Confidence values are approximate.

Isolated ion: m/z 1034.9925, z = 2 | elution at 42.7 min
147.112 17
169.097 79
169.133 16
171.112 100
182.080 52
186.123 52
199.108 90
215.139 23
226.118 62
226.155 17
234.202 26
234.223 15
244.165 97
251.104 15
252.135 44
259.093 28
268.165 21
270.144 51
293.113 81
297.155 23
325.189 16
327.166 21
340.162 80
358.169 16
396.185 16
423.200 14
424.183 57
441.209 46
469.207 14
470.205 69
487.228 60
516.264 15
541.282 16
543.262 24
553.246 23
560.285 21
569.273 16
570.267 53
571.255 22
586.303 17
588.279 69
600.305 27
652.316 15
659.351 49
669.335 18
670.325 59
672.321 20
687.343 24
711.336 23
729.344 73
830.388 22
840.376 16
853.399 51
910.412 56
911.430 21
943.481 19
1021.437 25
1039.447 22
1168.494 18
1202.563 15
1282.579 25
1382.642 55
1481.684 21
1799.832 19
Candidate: TPAGNFVTLEEGKGDLEEY, probability 0.99
PTMs: none; Molecular formula: C91H137N21O34; Precursor error: +3.3 ppm; Bond coverage: 12 of 18; Protein match: Nicotinamide phosphoribosyltransferase (NAMPT, P43490); Location: 435-453; Organism: Homo sapiens; Neutral mass: 2067.970 Da; Order not shown by the fragments: T1-P2, T8-L9, K13-D15, L16-E18
Fragment matches:
| m/z | ion |
|---|---|
| 171.112 | a2 |
| 199.108 | b2 |
| 293.113 | y2-H2O |
| 340.162 | int. PAGN |
| 169.097 | int. PA |
| 588.279 | b6 |
| 226.118 | int. PAG |
| 487.228 | int. PAGNF |
| 670.325 | b7-NH3 |
| 424.183 | b5-NH3 |
| 910.412 | y8 |
| 1382.642 | y12 |
| 570.267 | b6-H2O |
| 186.123 | int. GK |
| 182.080 | y1 |
| 270.144 | b3 |
| 853.399 | y7 |
| 659.351 | a7 |
| 441.209 | b5 |
| 252.135 | b3-H2O |
| 259.093 | int. EE |
| 1021.437 | y9-H2O |
| 687.343 | b7 |
| 215.139 | int. TL |
| 553.246 | y4 |
| 571.255 | b6-NH3 |
| 1039.447 | y9 |
| 327.166 | b4 |
| 1481.684 | y13 |
| 1799.832 | y16 |
| 669.335 | b7-H2O |
| 1168.494 | y10 |
| 358.169 | int. GKGD |
| 423.200 | b5-H2O |

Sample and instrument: The biological material was derived from Homo sapiens. Sample details: material: lung tissue; clinical group: lung squamous cell carcinoma tumor; method: label-free LC-MS/MS, Q Exactive, basic reversed-phase fractionation; fraction: bRPLC fraction 04. MS2 fragmentation method: HCD.